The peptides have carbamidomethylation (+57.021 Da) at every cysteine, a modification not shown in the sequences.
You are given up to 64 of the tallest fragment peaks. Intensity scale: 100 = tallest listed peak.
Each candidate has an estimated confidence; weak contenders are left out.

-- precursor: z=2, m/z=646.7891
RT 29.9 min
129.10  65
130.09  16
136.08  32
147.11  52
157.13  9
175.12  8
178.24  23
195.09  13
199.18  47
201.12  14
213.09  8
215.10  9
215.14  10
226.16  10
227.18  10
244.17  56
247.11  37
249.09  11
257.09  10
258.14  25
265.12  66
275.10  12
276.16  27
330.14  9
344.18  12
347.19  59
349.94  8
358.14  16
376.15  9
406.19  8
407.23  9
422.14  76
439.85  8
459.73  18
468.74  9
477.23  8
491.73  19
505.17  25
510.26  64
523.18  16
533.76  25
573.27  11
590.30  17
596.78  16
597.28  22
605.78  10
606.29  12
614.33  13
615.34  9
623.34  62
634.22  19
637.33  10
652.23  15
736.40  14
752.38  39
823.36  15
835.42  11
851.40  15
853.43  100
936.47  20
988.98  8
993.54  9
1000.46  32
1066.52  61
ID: EYM(+15.99)TELYAEK
Match confidence: 99%
Mods: oxidation on M3
Monoisotopic mass: 1291.5642 Da
Error: -0.4 ppm
Matched intensity: 57%
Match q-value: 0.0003
Source protein: Fructose-1,6-bisphosphate aldolase, class II (fba, A0A2A6ECV4)
Organism: Prevotella intermedia
Neutral mass: 1291.564 Da
Residues whose order the peaks leave open: E1-Y2
Annotation:
129.10,y1-H2O
130.09,y1-NH3
136.08,immonium Y
147.11,y1
249.09,M(+15.99)T internal
258.14,y2-H2O
265.12,a2
275.10,b2-H2O
276.16,y2
344.18,TEL internal
347.19,y3
376.15,b3-CH4SO
406.19,ELY internal
422.14,b3-H2O
477.23,ELYA internal
491.73,y8-H2O^2+
510.26,y4
523.18,b4-H2O
573.27,y9-H2O^2+
623.34,y5
652.23,b5-H2O
752.38,y6
835.42,y7-H2O
853.43,y7
936.47,y8-CH4SO
1000.46,y8

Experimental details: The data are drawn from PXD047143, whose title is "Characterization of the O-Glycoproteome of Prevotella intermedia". Origin (species): Prevotella intermedia ATCC 25611 = DSM 20706. Sample details: strain: ATCC 25611. The protease here was trypsin. Run on Orbitrap Fusion Lumos.